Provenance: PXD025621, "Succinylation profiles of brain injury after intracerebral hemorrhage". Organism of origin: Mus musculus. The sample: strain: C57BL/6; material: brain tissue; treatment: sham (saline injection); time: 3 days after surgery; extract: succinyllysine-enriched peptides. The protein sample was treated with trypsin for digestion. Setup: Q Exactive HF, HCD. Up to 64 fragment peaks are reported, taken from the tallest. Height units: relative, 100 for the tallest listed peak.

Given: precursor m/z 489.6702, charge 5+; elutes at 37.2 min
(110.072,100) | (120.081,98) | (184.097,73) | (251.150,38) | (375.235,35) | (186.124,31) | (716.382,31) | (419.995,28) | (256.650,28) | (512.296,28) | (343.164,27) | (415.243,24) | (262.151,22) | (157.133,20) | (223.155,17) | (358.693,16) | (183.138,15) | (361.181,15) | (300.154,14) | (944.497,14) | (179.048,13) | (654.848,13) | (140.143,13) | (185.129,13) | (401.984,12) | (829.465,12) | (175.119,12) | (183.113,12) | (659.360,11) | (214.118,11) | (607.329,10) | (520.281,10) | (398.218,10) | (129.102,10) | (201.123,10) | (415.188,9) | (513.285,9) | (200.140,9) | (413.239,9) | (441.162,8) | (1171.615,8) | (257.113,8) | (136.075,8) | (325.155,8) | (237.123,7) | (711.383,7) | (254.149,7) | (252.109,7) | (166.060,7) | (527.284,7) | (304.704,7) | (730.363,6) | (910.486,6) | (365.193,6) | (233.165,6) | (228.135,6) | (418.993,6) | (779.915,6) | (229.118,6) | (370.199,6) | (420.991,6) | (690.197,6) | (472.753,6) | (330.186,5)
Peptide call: IAK(+100.02)NVFLHLHNLDLGFHLSR, probability 99%
Mods: succinylation on K3; Elemental formula: C113H174N32O29; Precursor mass error: +0.9 ppm; Precursor neutral mass: 2443.315 Da
Matched peaks: 110.072 is immonium H | 120.081 is immonium F | 157.133 is a(2) | 175.119 is y(1) | 183.113 is LS-H2O internal | 185.129 is b(2) | 186.124 is NV-CO internal | 200.140 is NL-CO internal | 201.123 is LS internal | 214.118 is NV internal | 223.155 is LH-CO internal | 228.135 is NL internal | 229.118 is LD internal | 251.150 is LH internal | 252.109 is HN internal | 256.650 is y(4)++ | 262.151 is y(2) | 300.154 is AK(+100.02) internal | 330.186 is y(5)++ | 358.693 is y(6)++ | 365.193 is LHN internal | 375.235 is y(3) | 398.218 is FLH internal | 413.239 is b(3) | 415.243 is y(7)++ | 472.753 is y(8)++ | 512.296 is y(4) | 520.281 is y(13)+++ | 527.284 is b(4) | 654.848 is y(11)++ | 659.360 is y(5) | 711.383 is y(12)++ | 716.382 is y(6) | 779.915 is y(13)++ | 829.465 is y(7) | 944.497 is y(8) | 1171.615 is y(10)